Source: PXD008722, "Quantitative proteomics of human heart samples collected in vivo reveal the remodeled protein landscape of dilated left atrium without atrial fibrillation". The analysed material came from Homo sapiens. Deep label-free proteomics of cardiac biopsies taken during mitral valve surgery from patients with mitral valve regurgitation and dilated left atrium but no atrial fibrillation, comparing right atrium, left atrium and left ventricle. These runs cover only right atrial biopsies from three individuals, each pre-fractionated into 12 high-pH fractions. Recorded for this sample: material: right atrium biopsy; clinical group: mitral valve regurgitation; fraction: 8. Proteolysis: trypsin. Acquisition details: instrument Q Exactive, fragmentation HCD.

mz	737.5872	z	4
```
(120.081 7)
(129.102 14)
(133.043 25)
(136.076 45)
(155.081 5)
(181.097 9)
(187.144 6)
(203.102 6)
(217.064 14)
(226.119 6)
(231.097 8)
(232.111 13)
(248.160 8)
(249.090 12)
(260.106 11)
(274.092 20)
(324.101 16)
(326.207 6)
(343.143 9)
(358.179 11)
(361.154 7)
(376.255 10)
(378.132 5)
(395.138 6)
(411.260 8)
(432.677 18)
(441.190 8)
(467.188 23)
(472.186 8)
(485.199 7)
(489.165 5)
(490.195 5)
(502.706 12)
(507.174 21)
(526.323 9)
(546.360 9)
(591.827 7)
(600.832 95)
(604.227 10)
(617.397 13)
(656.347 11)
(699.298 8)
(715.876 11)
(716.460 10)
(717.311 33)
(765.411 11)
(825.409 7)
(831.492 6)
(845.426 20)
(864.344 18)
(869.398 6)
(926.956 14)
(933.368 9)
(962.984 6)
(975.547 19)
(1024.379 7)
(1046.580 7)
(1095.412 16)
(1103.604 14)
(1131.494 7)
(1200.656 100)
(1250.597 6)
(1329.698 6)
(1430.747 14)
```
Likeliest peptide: M(ox)TEEPLM(ox)C(cam)AYC(cam)VTEPGAGSDVAGIKTK, probability 0.99
Modified residues: oxidation on M1, oxidation on M7, carbamidomethylation on C8 and carbamidomethylation on C11
Calculated monoisotopic mass: 2946.3119 Da
Mass error: +2.6 ppm
Share of listed intensity explained: 79%
Backbone bonds with an ion: 22 of 26
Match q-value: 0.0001
Source protein: Medium-chain specific acyl-CoA dehydrogenase, mitochondrial (ACADM, P11310)
Neutral mass: 2946.320 Da
Stretches of unproven order: M1-T2, G18-S19, G23-I24, T26-K27
Annotated peaks:
```
(120.081 7) <n/a>
(129.102 14) <y1-H2O>
(133.043 25) <imm C(cam)>
(136.076 45) <imm Y>
(155.081 5) <internal PG>
(181.097 9) <n/a>
(187.144 6) <n/a>
(203.102 6) <internal TE-CO>
(217.064 14) <n/a>
(226.119 6) <internal PGA>
(231.097 8) <internal TE>
(232.111 13) <internal C(cam)V-CO>
(248.160 8) <y2>
(249.090 12) <b2>
(260.106 11) <internal C(cam)V>
(274.092 20) <n/a>
(324.101 16) <internal YC(cam)>
(326.207 6) <n/a>
(343.143 9) <internal C(cam)VT-H2O>
(358.179 11) <internal PLM(ox)>
(361.154 7) <internal C(cam)VT>
(376.255 10) <y3>
(378.132 5) <b3>
(395.138 6) <internal C(cam)AY>
(411.260 8) <n/a>
(432.677 18) <n/a>
(441.190 8) <n/a>
(467.188 23) <n/a>
(472.186 8) <n/a>
(485.199 7) <internal PGAGSD>
(489.165 5) <b4-H2O>
(490.195 5) <internal C(cam)VTE>
(502.706 12) <n/a>
(507.174 21) <b4>
(526.323 9) <n/a>
(546.360 9) <y5>
(591.827 7) <y13-H2O++>
(600.832 95) <y13++>
(604.227 10) <b5>
(617.397 13) <y6>
(656.347 11) <y14-H2O++>
(699.298 8) <b6-H2O>
(715.876 11) <y15++>
(716.460 10) <y7>
(717.311 33) <b6>
(765.411 11) <y16++>
(825.409 7) <n/a>
(831.492 6) <y8>
(845.426 20) <y17++>
(864.344 18) <b7>
(869.398 6) <n/a>
(926.956 14) <y18++>
(933.368 9) <n/a>
(962.984 6) <n/a>
(975.547 19) <y10>
(1024.379 7) <b8>
(1046.580 7) <y11>
(1095.412 16) <b9>
(1103.604 14) <y12>
(1131.494 7) <n/a>
(1200.656 100) <y13>
(1250.597 6) <n/a>
(1329.698 6) <y14>
(1430.747 14) <y15>
```